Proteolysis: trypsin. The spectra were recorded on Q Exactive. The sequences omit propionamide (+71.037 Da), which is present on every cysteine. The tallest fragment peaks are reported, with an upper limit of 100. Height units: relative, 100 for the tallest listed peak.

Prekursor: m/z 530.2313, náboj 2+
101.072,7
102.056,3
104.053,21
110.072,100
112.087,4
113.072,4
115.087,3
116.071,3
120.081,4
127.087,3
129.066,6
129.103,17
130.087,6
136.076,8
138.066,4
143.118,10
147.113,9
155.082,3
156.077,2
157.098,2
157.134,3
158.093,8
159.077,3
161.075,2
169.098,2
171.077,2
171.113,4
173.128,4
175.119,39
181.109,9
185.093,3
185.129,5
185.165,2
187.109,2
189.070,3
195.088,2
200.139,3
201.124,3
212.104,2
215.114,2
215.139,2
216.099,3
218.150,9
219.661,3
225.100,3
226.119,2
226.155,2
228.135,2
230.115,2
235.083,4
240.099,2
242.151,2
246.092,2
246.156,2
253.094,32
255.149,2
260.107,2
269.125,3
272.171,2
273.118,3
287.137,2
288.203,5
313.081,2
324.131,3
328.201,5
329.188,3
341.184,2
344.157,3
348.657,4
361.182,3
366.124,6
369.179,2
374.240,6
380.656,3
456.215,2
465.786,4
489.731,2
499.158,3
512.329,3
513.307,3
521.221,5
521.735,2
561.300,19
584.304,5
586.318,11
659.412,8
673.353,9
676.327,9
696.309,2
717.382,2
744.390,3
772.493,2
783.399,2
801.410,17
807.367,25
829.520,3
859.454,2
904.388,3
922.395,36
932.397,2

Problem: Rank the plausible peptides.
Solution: HDMDSLADR
Confidence in the match: 99%
Alternative assignments: n/a

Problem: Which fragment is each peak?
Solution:
imm M 104.053
imm H 110.072
imm R-NH3 112.087
int LA-CO 157.134
y1-NH3 158.093
int SL-CO 173.128
y1 175.119
int LA 185.129
int SL 201.124
a2 225.100
b2-H2O 235.083
b2 253.094
y2-NH3 273.118
y3-NH3 344.157
y3 361.182
b3-H2O 366.124
b4 499.158
parent-H2O(2+) 521.221
y5 561.300
y6 676.327
y7 807.367
y8-H2O 904.388
y8 922.395
Looks chimeric with: AGMGASPDGVAK, charge 2, m/z 530.76; its peaks: b2 129.066, y1 147.113, y2 218.150, b3 260.107, y4 374.240, y6 586.318, y7 673.353, y8 744.390, y9 801.410